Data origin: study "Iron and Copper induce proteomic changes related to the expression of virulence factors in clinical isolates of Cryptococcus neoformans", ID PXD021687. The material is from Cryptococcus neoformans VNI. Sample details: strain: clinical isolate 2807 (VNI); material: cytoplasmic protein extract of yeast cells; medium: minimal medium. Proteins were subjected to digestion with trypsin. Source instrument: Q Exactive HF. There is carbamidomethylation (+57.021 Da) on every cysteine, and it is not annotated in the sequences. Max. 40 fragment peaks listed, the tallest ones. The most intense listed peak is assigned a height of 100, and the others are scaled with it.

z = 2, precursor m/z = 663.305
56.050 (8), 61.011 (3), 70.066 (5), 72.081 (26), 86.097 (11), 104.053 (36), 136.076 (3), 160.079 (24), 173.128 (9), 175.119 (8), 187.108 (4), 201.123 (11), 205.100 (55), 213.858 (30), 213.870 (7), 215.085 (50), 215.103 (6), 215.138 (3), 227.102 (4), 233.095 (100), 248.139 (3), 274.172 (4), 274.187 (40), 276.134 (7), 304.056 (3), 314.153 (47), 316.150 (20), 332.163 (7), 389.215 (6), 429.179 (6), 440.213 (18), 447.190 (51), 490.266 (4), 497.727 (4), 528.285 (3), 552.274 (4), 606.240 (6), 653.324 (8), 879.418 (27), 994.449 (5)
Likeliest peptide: MTVDPETYDVR (firm, 99%)
Formula: C56H88N14O21S
Calculated monoisotopic mass: 1324.5969 Da
Share of listed intensity explained: 84%
Backbone bonds with an ion: 8 of 10
From protein: Urease (URE1, O13465)
Protein positions: 800-810
Neutral mass: 1324.595 Da
Order not shown by the fragments: M1-T2, P5-E6
Peaks accounted for: y(1) at 175.119 | y(2) at 274.187 | y(3) at 389.215 | y(4) at 552.274 | y(5) at 653.324 | y(7) at 879.418 | y(7)++ at 440.213 | y(8) at 994.449 | y(8)++ at 497.727 | b(2) at 233.095 | b(3) at 332.163 | b(4) at 447.190 | b(2)-H2O at 215.085 | b(3)-H2O at 314.153 | b(4)-H2O at 429.179 | a(2) at 205.100 | internal TV-CO at 173.128 | internal VD-CO at 187.108 | internal TV at 201.123 | internal VD at 215.103 | internal PE at 227.102 | internal TVD at 316.150 | internal PETYD at 606.240 | immonium P at 70.066 | immonium V at 72.081 | immonium M at 104.053 | immonium Y at 136.076